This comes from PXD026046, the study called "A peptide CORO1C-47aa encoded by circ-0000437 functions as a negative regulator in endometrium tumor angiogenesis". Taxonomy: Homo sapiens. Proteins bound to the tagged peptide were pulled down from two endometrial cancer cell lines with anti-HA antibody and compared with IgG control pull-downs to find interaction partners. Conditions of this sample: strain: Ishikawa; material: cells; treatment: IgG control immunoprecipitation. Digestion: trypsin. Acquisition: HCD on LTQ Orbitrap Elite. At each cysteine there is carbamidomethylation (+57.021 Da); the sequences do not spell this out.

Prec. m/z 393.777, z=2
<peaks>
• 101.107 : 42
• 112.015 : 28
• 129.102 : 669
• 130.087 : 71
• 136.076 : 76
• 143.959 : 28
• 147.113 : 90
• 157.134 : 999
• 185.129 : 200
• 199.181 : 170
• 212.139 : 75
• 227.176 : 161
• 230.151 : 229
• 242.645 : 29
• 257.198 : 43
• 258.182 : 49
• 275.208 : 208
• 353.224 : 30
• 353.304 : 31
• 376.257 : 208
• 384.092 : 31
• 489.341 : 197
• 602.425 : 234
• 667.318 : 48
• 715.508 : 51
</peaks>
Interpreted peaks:
  101.107 imm K
  129.102 y_1-H2O
  130.087 y_1-NH3
  147.113 y_1
  157.134 a_2
  185.129 b_2
  199.181 internal LL-CO
  212.139 internal TK-H2O
  227.176 internal LL
  230.151 internal TK
  257.198 y_2-H2O
  258.182 y_2-NH3
  275.208 y_2
  376.257 y_3
  489.341 y_4
  602.425 y_5
  715.508 y_6
Rank 1: ALLLTKK
Match probability: 99%
Modified residues: none
Share of listed intensity explained: 92%
Cleavages seen: 6 of 6
From protein: Prolyl 4-hydroxylase subunit alpha-1 (P4HA1, P13674)
Protein's organism: Homo sapiens
Order not shown by the fragments: none